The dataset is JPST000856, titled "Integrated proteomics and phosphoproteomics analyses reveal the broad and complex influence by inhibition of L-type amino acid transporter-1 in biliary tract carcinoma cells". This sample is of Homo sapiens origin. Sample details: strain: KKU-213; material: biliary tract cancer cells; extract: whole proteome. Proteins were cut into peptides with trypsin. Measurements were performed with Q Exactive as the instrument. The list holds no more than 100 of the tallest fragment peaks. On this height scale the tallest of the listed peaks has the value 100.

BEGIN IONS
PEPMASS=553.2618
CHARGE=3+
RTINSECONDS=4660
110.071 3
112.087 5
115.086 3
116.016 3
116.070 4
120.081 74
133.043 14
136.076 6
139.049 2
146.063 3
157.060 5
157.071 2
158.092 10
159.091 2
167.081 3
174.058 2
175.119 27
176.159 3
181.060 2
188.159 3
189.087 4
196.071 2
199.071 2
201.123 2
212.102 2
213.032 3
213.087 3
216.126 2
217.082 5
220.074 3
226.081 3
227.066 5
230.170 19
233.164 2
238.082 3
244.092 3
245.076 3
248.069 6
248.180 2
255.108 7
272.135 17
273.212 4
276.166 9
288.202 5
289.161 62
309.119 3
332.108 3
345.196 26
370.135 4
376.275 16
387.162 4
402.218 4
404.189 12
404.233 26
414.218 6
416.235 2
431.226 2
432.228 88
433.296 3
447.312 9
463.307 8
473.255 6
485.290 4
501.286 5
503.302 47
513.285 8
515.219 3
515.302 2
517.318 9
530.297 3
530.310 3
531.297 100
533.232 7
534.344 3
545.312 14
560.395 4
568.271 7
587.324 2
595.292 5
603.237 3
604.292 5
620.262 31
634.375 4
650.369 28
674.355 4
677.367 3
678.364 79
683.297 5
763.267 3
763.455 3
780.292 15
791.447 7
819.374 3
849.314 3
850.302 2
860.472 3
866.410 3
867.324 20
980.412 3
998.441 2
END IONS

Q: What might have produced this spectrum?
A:
1. [+229.1629]-DSVFLSC[+57.0215]SEDNR 99%

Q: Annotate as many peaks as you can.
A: imm R-NH3 = 112.087 | imm F = 120.081 | imm C(cam) = 133.043 | y1-NH3 = 158.092 | y1 = 175.119 | int. SE-CO = 189.087 | int. SE-H2O = 199.071 | int. LS = 201.123 | int. SE = 217.082 | int. SC[+57.0215]-CO = 220.074 | int. ED-H2O = 227.066 | whole tag = 230.170 | int. ED = 245.076 | int. SC[+57.0215] = 248.069 | y2-NH3 = 272.135 | y2 = 289.161 | int. SED = 332.108 | b1 = 345.196 | y3-NH3 = 387.162 | y3 = 404.189 | a2 = 404.233 | b2-H2O = 414.218 | b2 = 432.228 | a3 = 503.302 | b3-H2O = 513.285 | y4-H2O = 515.219 | b3 = 531.297 | y4 = 533.232 | y5-NH3 = 603.237 | y5 = 620.262 | a4 = 650.369 | b4 = 678.364 | y6-NH3 = 763.267 | a5 = 763.455 | y6 = 780.292 | b5 = 791.447 | y7-H2O = 849.314 | y7-NH3 = 850.302 | b6-H2O = 860.472 | y7 = 867.324 | y8 = 980.412

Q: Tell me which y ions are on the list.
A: y1, y2, y3, y4, y5, y6, y7 and y8.

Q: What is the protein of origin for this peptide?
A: Methylosome protein WDR77 (WDR77, Q9BQA1), residues 180 to 191.

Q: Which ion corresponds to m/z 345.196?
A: The ion observed at m/z 345.196 is b1. It represents the first residue (D), charge 1+.